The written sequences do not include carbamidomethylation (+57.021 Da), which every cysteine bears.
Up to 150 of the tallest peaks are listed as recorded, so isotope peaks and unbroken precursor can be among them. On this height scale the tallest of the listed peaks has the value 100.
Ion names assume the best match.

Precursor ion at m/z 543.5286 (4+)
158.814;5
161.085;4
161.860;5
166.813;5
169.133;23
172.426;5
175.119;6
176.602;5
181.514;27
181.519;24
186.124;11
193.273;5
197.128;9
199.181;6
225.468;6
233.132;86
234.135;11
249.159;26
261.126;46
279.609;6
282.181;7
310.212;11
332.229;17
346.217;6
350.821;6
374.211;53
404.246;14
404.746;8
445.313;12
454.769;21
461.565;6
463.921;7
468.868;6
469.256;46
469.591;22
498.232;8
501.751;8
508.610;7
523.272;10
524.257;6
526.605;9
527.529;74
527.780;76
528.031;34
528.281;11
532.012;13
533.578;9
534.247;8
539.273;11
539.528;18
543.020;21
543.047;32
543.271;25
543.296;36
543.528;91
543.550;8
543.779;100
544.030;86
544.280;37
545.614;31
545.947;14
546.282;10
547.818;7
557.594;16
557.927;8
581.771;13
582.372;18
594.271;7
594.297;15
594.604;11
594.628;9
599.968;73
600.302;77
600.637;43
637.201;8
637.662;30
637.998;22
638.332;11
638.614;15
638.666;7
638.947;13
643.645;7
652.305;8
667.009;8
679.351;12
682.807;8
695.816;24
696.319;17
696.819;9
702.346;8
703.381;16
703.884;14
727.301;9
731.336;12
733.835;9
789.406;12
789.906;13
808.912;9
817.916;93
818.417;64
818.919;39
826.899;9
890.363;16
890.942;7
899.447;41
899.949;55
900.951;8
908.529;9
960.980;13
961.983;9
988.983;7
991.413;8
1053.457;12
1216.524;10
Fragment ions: 332.23 y3, 445.31 y4, 582.37 y5, 404.25 y7++, 908.53 y8, 454.77 y8++, 703.38 y12++, 469.26 y12+++, 789.41 y14++, 526.61 y14+++, 817.92 y15++, 545.61 y15+++, 899.45 y16++, 599.97 y16+++, 637.66 y17+++, 261.13 b2, 374.21 b3, 594.30 b5, 682.81 b12++, 731.34 b13++, 808.91 y15-H2O++, 890.94 y16-NH3++, 197.13 b2-CH4SO, 310.21 b3-CH4SO, 702.35 b7-CH4SO, 233.13 a2, 346.22 a3, 527.53 prec-CH4SO++++, 539.27 prec-NH3++++, 543.53 prec++++, 186.12 int(GK), 498.23 int(DERP), 234.14 a2 isotope, 404.75 y7++ isotope, 469.59 y12+++ isotope, 527.78 prec-CH4SO++++ isotope, 528.03 prec-CH4SO++++ 2nd isotope, 528.28 prec-CH4SO++++ 3rd isotope, 539.53 prec-NH3++++ isotope, 543.78 prec++++ isotope, 544.03 prec++++ 2nd isotope, 544.28 prec++++ 3rd isotope, 545.95 y15+++ isotope, 546.28 y15+++ 2nd isotope, 600.30 y16+++ isotope, 600.64 y16+++ 2nd isotope, 638.00 y17+++ isotope, 638.33 y17+++ 2nd isotope, 638.67 y17+++ 3rd isotope, 703.88 y12++ isotope, 789.91 y14++ isotope, 818.42 y15++ isotope, 818.92 y15++ 2nd isotope, 899.95 y16++ isotope
ID: M(ox)LIYGGDERPDTPQHIGKK
Confidence: near certain
Calculated mass: 2170.0841 Da | Matched intensity: 71% | Backbone bonds with an ion: 11 of 18 | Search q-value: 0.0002 | From protein: Uncharacterized protein (CHLRE_08g367550v5, A0A2K3DGZ5) | Position in protein: 27-45 | Residues whose order the peaks leave open: M1-L2, G6-D7, E8-D11, G17-K19

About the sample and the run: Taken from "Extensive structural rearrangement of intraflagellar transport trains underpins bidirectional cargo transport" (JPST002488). The sample was sourced from Chlamydomonas reinhardtii. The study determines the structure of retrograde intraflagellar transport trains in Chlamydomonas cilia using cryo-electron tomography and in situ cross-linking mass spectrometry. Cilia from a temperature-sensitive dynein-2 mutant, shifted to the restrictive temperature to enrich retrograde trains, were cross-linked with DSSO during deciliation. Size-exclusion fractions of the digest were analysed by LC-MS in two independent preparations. Sample details: strain: CC-4422 (dhc1b-3, mt+); genotype: dhc1b-3 temperature-sensitive dynein-2 heavy chain mutant; material: cilia; treatment: 34 °C for 10 hours, in situ DSSO cross-linking; medium: Tris-acetate-phosphate (TAP); extract: DSSO cross-linked peptides, size exclusion chromatography fraction; fraction: SEC C4. The protease used was trypsin. Analysis was carried out on Orbitrap Eclipse.